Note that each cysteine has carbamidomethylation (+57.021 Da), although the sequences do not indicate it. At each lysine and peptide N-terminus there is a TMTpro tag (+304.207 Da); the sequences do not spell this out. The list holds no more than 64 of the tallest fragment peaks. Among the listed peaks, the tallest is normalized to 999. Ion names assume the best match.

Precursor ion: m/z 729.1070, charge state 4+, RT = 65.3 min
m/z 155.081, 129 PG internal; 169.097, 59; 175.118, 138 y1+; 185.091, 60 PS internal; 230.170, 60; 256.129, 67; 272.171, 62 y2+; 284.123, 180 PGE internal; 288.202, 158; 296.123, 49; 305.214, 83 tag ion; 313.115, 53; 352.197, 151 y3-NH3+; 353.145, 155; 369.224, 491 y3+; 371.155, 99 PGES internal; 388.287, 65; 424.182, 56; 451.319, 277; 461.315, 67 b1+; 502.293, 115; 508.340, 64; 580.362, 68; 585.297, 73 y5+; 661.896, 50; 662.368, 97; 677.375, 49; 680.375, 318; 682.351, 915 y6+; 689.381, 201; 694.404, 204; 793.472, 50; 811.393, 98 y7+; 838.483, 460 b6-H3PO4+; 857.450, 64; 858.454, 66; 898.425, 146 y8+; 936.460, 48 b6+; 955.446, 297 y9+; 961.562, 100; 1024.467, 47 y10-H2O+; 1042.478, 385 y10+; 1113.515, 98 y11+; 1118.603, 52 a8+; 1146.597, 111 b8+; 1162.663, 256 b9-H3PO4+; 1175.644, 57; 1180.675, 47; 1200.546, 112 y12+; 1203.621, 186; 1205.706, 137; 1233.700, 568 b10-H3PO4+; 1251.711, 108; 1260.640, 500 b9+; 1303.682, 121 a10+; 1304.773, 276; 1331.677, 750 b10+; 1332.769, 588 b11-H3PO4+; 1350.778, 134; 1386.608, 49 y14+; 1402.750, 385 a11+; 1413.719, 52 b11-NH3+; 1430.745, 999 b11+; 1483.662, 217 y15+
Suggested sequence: RPGGPS[Phospho]PLNAVPGESASGSEPSEPPR, 0.99
Mods: phosphorylation on S6 | Chemical formula: C114[13C]7H195N34[15N]2O45P | Precursor mass error: -0.0 ppm | Share of listed intensity explained: 72% | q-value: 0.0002 | Source protein: Protein PRRC2A (Prrc2a, Q7TSC1) | Protein's organism: Mus musculus | Neutral mass: 2912.399 Da | Order taken from the database: P2-S6, P7-L8, G13-E14, S22-E23

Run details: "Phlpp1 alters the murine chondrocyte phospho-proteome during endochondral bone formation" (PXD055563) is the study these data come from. Source species: Mus musculus. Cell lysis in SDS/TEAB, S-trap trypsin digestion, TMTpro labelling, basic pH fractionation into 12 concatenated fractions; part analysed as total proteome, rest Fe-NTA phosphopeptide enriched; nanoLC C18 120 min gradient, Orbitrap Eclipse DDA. Recorded for this sample: material: chondrocytes; extract: phosphopeptide enriched (Fe-NTA); fraction: 11. Protease for the digest: trypsin.